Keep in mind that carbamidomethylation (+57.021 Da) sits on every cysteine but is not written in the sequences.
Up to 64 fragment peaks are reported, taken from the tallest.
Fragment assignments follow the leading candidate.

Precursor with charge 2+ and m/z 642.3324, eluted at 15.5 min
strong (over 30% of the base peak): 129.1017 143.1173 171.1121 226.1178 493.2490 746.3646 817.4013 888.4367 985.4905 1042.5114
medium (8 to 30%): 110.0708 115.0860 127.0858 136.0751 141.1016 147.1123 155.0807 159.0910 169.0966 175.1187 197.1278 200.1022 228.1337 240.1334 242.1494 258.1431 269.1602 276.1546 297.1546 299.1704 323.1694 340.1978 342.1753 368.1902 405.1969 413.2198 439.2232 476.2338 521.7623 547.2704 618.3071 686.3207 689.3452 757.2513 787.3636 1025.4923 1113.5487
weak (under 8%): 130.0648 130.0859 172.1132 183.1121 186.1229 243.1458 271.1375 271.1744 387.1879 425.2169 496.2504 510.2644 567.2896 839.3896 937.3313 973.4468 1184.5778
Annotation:
| m/z | ion |
|---|---|
| 127.09 | int(GP-CO) |
| 129.10 | y1-H2O |
| 130.09 | y1-NH3 |
| 141.10 | int(PA-CO) |
| 143.12 | a2 |
| 147.11 | y1 |
| 155.08 | int(GP) |
| 169.10 | int(PA) |
| 171.11 | b2 |
| 172.11 | b2 M+1 |
| 200.10 | int(AAG) |
| 226.12 | int(AGP) |
| 240.13 | int(PAA) |
| 242.15 | b3 |
| 258.14 | y2-H2O |
| 271.14 | int(AAGA) |
| 271.17 | a4 |
| 276.15 | y2 |
| 297.15 | int(AAGP) |
| 299.17 | b4 |
| 368.19 | int(PAAGA) |
| 387.19 | y3-H2O |
| 405.20 | y3 |
| 476.23 | y4 |
| 493.25 | y11^2+ |
| 521.76 | y12^2+ |
| 547.27 | y5 |
| 618.31 | y6 |
| 689.35 | y7 |
| 746.36 | y8 |
| 817.40 | y9 |
| 888.44 | y10 |
| 985.49 | y11 |
| 1025.49 | y12-NH3 |
| 1042.51 | y12 |
| 1113.55 | y13 |
| 1184.58 | y14 |
Sequence: VAAGPAAGAAAAEEK (0.99)
Formula: C54H90N16O20 | Calculated mass: 1282.6517 Da | Precursor error: -1.2 ppm | Matched intensity: 80% | Cleavages seen: 14 of 14 | Measured neutral mass: 1282.650 Da

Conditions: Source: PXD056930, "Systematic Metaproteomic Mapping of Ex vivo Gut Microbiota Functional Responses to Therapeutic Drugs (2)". Experimental condition: organism: human gut metagenome; material: feces (ex vivo cultured gut microbiota). Protease for the digest: trypsin. Setup: Orbitrap Exploris 480, HCD.